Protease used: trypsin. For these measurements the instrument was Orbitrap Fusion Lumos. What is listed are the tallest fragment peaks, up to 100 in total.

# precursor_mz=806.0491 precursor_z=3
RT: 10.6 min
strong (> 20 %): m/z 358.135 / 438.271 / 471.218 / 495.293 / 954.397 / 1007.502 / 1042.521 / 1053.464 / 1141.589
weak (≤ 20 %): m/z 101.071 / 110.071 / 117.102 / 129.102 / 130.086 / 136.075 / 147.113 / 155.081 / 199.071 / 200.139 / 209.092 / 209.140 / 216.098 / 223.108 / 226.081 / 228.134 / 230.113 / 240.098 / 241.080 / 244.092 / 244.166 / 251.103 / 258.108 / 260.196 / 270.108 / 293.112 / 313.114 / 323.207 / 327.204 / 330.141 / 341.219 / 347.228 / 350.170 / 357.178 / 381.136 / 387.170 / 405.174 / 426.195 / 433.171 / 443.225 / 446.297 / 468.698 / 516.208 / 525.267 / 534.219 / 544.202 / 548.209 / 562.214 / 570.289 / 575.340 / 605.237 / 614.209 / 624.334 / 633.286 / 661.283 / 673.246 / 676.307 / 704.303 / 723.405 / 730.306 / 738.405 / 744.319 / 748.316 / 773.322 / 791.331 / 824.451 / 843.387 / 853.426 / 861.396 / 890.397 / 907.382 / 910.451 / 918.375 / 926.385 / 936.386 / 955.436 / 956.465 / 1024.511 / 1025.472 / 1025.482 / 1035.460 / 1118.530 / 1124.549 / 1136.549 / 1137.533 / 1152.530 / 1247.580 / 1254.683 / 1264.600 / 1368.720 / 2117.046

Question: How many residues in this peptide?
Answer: Number of residues: 22.

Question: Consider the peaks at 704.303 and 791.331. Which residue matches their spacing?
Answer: Observed difference: 87.028. Matching residue: serine (S). Residue mass: 87.032.

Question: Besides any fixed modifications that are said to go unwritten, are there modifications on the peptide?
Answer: Yes, modified as follows: carbamidomethylation on C5.

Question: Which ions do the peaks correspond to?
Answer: 1007.50 y9, 1053.46 b10, 954.40 b9, 562.21 PGDYE internal, 136.08 immonium Y, 1152.53 b11, 704.30 b7, 1247.58 y11-NH3, 910.45 y8, 773.32 b8-H2O, 791.33 b8, 738.41 y6, 446.30 y4, 661.28 PGDYEV internal, 270.11 PGD internal, 347.23 y3, 129.10 y1-H2O, 936.39 b9-H2O, 1136.55 y10, 1118.53 y10-H2O, 1025.47 a10, 147.11 y1, 433.17 PGDY internal, 575.34 y5, 853.43 y7, 1035.46 b19^2+, 1264.60 y11, 357.18 VQE internal, 676.31 a7, 327.20 VVQ internal, 548.21 b5, 101.07 immonium Q, 350.17 VSY internal, 605.24 b6, 260.20 y2, 468.70 b9-H2O^2+, 130.09 y1-NH3

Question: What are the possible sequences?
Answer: {"KDGSC[Carbamidomethyl]GVSYVVQEPGDYEVSIK": 0.99}

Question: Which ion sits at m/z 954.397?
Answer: The peak at m/z 954.397 is the ion b9, which here means the first 9 residues (KDGSCGVSY), charge 1+.

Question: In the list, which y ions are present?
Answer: y1, y2, y3, y4, y5, y6, y7, y8, y9, y10 and y11.

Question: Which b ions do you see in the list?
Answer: b5, b6, b7, b8, b9, b10, b11 and b19.